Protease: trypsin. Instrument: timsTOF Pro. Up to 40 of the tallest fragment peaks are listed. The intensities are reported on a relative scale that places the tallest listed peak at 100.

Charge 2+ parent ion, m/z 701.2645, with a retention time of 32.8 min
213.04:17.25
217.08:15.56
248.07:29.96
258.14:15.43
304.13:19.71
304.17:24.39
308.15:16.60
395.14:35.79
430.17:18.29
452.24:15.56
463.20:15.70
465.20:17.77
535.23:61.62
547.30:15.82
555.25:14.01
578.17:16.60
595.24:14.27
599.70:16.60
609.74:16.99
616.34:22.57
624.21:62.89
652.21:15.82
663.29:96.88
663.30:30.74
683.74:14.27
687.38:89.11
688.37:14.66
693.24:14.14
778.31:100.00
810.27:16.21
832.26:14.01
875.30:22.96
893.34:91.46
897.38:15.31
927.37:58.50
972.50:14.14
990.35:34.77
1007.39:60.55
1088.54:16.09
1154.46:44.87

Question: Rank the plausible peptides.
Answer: SC(cam)FNDDQAC(cam)ER (secure)

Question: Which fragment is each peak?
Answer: b2 248.07 | y2 304.17 | b3 395.14 | y4 535.23 | b5 624.21 | y5 663.29 | y6 778.31 | y7 893.34 | y8-17 990.35 | y8 1007.39 | y9 1154.46

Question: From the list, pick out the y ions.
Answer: y2, y4, y5, y6, y7, y8 and y9.

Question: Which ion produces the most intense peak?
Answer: m/z 778.31 is labelled y6, which refers to the last 6 residues (DQACER), charge 1+.

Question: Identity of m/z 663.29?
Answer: The ion y5 gives the peak at m/z 663.29; it corresponds to the last 5 residues (QACER), charge 1+.